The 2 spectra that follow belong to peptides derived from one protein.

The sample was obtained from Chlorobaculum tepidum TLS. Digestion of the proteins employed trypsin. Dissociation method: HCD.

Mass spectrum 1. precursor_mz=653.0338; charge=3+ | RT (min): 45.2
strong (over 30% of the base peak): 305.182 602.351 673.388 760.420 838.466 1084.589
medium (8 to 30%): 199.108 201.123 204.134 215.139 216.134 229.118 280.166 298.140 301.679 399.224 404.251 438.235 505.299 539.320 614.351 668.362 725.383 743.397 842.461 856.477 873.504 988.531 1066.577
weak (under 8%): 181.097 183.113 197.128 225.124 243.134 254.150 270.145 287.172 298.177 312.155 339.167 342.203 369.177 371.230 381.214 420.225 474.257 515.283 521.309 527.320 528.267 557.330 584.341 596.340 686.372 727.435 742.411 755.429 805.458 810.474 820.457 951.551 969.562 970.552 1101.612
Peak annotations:
181.097 int(PT-H2O)
183.113 int(LS-H2O)
199.108 int(PT)
201.123 int(LS)
204.134 y2
215.139 a2
216.134 int(SK)
225.124 b2-H2O
229.118 int(VE)
243.134 b2
270.145 int(APT)
280.166 int(PTV-H2O)
287.172 y3-H2O
298.177 int(PTV)
301.679 y6^2
305.182 y3
312.155 b3-H2O
342.203 int(LLD)
399.224 int(VEGL)
404.251 y4
420.225 b8-NH3^2
505.299 y5
539.320 b5-H2O
557.330 b5
584.341 y6-H2O
602.351 y6
668.362 b6-H2O
673.388 y7
686.372 b6
725.383 b7-H2O
742.411 y8-H2O
743.397 b7
760.420 y8
805.458 y16-H2O^2
838.466 b8-H2O
856.477 b8
873.504 y9
951.551 b9-H2O
969.562 b9
988.531 y10
1066.577 b10-H2O
1084.589 b10
1101.612 y11
ID: ELSKVEGLLDLSAPTVTGK (confidence 0.99)

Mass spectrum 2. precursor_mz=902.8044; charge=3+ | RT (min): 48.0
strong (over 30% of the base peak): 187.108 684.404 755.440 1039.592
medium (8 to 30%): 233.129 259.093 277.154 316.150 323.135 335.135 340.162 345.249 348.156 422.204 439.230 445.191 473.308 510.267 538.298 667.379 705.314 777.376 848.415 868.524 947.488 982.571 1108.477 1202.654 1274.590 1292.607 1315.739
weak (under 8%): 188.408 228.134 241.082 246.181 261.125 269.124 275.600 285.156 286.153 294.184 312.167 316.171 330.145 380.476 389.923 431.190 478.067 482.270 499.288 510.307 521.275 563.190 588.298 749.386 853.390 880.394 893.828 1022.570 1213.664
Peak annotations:
187.108 b2
228.134 int(NL)
233.129 int(PY-CO)
241.082 int(EE-H2O)
246.181 y2
259.093 int(EE)
261.125 int(PY)
269.124 int(PNG)
277.154 int(LY)
285.156 int(GNL)
316.150 b3
330.145 int(PYS-H2O)
335.135 int(YGN)
340.162 int(APNG)
345.249 y3
348.156 int(PYS)
439.230 int(PNGAV)
445.191 b4
473.308 y5
538.298 int(PNGAVV)
667.379 y7-NH3
684.404 y7
705.314 b6
755.440 y8
868.524 y9
982.571 y10
1022.570 y11-NH3
1039.592 y11
1108.477 b11
1202.654 y12
1274.590 b13-H2O
1292.607 b13
1315.739 y13
ID: SVEEPYSTTGGLAVLYGNLAPNGAVVK (confidence 0.99)

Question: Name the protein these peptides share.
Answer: Dihydroxy-acid dehydratase (ilvD, Q8KER4).

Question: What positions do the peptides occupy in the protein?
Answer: ELSKVEGLLDLSAPTVTGK (330-348), SVEEPYSTTGGLAVLYGNLAPNGAVVK (367-393).

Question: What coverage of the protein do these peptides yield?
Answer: Residues covered: 46; residues in the protein: 560; coverage: 8%.